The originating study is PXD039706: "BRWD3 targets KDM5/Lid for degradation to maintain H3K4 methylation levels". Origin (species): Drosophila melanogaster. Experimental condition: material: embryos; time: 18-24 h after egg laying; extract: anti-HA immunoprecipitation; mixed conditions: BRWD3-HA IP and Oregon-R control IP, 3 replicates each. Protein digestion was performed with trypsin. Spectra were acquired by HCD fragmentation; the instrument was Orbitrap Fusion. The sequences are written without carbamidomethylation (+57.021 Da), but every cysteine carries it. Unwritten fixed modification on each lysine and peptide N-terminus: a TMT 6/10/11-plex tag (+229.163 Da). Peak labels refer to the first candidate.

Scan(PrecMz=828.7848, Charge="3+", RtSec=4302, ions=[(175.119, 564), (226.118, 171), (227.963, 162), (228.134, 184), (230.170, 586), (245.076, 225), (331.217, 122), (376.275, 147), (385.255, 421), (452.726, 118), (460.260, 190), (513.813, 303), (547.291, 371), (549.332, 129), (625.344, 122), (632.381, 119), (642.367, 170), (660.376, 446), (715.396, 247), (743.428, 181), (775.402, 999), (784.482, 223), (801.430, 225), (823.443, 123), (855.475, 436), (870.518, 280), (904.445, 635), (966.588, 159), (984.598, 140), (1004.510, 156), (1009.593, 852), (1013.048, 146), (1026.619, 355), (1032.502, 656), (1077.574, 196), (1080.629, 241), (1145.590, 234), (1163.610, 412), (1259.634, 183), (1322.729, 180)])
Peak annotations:
y1 +R	175.119
y3 +PL	385.255
y8	1026.619
y8^2	513.813
y9^2 +A	549.332
y14^2	855.475
y17^2 +SID	1013.048
y18^2 +E	1077.574
b1 +T	331.217
b2 +E	460.260
b3 +S	547.291
b4 +I	660.376
b5 +D	775.402
b6 +E	904.445
b7 +Q	1032.502
b8 +L	1145.590
b9 +N	1259.634
y6-17	784.482
y8-17	1009.593
y9-17	1080.629
y11-17	1322.729
b4-18	642.367
a4	632.381
a7	1004.510
int. PQ	226.118
int. LN	228.134
int. DE	245.076
intact tag	230.170
Candidate peptides: {"TESIDEQLNQAPQFIRPLR": 0.99}
Modified residues: only the fixed ones
Molecular formula: C106[13C]4H179N30[15N]O34
Calculated monoisotopic mass: 2483.3335 Da
Error: -0.4 ppm
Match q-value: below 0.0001
Taxon: Drosophila melanogaster
Precursor neutral mass: 2483.333 Da
Residues the ladder does not order: P12-R16, P17-L18